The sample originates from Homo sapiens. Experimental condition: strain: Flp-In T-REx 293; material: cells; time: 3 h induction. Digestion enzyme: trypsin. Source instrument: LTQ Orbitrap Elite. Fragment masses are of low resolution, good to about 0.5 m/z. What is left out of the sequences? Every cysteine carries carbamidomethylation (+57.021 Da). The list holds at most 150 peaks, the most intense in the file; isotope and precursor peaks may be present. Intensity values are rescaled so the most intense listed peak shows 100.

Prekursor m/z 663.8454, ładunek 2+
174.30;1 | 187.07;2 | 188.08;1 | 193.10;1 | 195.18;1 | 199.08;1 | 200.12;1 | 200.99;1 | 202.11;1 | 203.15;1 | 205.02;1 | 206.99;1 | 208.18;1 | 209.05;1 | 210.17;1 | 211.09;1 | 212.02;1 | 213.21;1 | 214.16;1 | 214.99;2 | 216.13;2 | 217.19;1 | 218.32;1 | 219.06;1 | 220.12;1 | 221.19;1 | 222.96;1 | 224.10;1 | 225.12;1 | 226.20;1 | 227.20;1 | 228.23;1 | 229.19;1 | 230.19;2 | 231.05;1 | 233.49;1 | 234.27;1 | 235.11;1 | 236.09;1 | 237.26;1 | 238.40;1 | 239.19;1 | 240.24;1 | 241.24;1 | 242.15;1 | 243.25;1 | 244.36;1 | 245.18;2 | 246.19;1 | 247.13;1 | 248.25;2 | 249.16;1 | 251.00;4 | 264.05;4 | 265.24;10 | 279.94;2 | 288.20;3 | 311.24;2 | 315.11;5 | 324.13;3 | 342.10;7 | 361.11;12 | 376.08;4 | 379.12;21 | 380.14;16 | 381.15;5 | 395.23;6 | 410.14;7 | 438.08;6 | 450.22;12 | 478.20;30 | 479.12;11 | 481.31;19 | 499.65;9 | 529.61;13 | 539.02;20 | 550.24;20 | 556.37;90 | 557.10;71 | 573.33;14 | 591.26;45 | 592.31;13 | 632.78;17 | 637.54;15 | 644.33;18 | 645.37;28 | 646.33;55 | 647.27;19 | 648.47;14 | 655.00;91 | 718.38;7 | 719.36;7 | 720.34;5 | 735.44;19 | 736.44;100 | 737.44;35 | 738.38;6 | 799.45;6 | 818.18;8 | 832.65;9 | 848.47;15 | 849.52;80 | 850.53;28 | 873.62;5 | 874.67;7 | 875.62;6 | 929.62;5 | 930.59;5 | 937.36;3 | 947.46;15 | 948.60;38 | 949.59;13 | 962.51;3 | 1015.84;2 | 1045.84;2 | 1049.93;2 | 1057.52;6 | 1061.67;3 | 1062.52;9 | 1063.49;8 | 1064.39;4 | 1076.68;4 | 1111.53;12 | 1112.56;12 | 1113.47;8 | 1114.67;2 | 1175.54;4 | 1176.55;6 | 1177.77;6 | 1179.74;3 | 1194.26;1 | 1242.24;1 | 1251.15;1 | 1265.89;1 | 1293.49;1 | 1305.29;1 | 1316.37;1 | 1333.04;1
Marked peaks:
248.25 → y2-NH3
265.24 → y2
550.24 → b5
573.33 → y5-H2O
591.26 → y5
592.31 → y5 iso1
655.00 → p-H2O^2
718.38 → b7-H2O
736.44 → b7
737.44 → b7 iso1
1062.52 → b10
1176.55 → b11
Peptide call: DFASEVSNVLNK[Label:2H(4)], probability 0.50; alternatively VQSLYQEVFGR with an M+1 precursor, probability 0.10
Different peptides fit this precursor.
Measured neutral mass: 1325.676 Da